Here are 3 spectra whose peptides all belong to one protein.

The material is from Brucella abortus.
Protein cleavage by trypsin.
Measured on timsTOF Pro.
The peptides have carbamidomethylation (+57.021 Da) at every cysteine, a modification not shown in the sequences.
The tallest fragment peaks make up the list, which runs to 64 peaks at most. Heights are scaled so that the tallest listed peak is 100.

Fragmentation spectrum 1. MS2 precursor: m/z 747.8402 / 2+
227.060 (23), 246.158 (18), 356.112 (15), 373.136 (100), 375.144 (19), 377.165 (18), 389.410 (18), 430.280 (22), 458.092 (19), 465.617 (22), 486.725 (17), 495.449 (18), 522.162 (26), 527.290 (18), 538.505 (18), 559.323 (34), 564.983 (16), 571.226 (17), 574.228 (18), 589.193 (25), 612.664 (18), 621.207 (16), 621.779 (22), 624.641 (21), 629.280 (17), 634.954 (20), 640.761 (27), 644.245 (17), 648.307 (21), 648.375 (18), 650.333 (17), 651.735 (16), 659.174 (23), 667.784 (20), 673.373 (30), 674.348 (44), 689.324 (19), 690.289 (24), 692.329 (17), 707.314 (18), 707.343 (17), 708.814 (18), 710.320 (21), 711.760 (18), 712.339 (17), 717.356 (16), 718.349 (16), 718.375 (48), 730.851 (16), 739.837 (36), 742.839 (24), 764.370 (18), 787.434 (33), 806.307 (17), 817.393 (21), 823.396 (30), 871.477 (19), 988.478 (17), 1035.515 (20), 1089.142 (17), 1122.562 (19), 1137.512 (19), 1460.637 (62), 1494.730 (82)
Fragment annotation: 246.158 y2 +AR, 430.280 y4 +AI, 559.323 y5 +E, 674.348 y6 +D, 787.434 y7 +L, 1035.515 y9 +M[+15.9949]T, 1122.562 y10 +S, 373.136 b3 +DQE, 356.112 b3-NH3, 589.193 b5-H2O
Candidates, best first:
- DQESM[+15.9949]TLDEAIAR - 99%

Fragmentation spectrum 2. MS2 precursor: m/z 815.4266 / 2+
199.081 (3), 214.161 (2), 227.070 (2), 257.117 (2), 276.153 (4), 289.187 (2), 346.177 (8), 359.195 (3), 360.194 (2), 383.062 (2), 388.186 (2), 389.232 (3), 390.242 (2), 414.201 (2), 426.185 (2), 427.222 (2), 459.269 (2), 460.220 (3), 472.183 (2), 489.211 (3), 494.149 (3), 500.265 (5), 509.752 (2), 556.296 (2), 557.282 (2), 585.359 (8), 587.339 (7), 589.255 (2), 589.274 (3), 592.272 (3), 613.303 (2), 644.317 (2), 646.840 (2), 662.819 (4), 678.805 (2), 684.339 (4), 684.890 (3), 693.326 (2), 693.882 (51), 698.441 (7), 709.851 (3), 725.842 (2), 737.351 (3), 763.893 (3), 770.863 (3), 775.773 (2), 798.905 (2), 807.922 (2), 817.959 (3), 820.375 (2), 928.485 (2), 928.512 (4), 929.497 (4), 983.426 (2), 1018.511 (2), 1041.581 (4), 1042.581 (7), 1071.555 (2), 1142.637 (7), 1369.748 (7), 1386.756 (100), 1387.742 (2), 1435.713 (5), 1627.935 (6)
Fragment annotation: 276.153 y2 +EK, 389.232 y3 +I, 585.359 y5 +PV, 698.441 y6 +L, 928.512 y8 +DD, 1041.581 y9 +L, 1142.637 y10 +T, 1386.756 y12 +PF, 693.882 y12 2+, 589.255 b5, 1369.748 y12-NH3, 227.070 b2-NH3, 684.339 b6-H2O, 346.177 internal PFT
Candidates, best first:
- NEPFTLDDLPVIEK - 99%

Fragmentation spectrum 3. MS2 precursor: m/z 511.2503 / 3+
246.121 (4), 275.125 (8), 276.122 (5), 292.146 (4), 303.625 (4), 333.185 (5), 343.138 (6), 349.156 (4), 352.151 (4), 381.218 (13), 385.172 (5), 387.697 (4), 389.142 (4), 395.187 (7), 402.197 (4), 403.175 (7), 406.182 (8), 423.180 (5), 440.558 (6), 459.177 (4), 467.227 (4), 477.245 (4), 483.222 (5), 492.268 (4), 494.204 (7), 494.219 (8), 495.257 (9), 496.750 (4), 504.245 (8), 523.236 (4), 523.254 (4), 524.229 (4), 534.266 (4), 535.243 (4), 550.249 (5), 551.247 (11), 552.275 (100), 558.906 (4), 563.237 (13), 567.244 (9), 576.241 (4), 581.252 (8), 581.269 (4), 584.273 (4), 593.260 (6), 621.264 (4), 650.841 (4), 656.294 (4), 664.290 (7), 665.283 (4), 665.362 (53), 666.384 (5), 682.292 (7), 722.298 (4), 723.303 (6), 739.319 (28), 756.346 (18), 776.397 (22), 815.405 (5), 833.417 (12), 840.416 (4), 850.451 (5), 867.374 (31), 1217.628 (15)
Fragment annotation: 381.218 y3 +SFK, 495.257 y4 +N, 552.275 y5 +G, 665.362 y6 +I, 333.185 y6 2+, 850.451 y8 +GQ, 423.180 b4, 494.219 b5 +A, 581.252 b6 +S, 682.292 b7 +T, 739.319 b8 +G, 867.374 b9 +Q, 477.245 y4-H2O, 534.266 y5-H2O, 535.243 y5-NH3, 776.397 y7-NH3, 833.417 y8-NH3, 563.237 b6-H2O, 664.290 b7-H2O, 395.187 a4, 524.229 internal PHMAS
Candidates, best first:
- GPHMASTGQIGNSFK - 99%

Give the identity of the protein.
Threonine--tRNA ligase (thrS, Q57D65).

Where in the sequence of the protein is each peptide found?
NEPFTLDDLPVIEK (112-125), GPHMASTGQIGNSFK (186-200), DQESMTLDEAIAR (629-641).

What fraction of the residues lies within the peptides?
The coverage comes to 42 of 658 residues, or 6%.